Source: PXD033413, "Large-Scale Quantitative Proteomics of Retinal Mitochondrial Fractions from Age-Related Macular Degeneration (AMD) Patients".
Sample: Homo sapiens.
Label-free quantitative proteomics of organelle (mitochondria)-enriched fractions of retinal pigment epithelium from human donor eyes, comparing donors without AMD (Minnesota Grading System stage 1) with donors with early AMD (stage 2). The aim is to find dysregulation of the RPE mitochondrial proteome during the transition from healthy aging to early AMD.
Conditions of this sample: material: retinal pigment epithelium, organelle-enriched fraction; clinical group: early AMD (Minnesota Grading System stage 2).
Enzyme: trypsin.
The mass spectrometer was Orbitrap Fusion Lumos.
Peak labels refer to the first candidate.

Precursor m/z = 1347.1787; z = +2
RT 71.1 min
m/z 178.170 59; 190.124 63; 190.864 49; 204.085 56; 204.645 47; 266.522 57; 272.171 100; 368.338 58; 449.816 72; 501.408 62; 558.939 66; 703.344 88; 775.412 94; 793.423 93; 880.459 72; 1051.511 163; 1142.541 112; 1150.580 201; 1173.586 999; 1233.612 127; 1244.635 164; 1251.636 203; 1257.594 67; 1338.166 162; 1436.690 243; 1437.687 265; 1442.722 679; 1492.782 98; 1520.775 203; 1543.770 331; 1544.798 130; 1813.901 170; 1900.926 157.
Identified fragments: 272.17: y2 +PR | 703.34: y6 | 1173.59: y10 | 1244.64: y11 +A | 1442.72: y13 +PT | 1543.77: y14 +T | 1813.90: y17 +GNV | 1900.93: y18 +S | 793.42: b8 | 880.46: b9 +S | 1051.51: b11 +GN | 1150.58: b12 +V | 1251.64: b13 +T | 1520.78: b16 +PTA | 775.41: b8-H2O | 1233.61: b13-H2O | 1338.17: prec-H2O^2
Proposed peptides:
  SPLLSASHSGNVTPTAPPYLQESSPR | high, 90%
Modifications: none | Calculated monoisotopic mass: 2692.3457 Da | Precursor error: -1.0 ppm | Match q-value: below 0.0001 | Protein match: Type 2 phosphatidylinositol 4,5-bisphosphate 4-phosphatase (PIP4P2, Q8N4L2) | Location: 10-35 | Species: Homo sapiens | Measured neutral mass: 2692.343 Da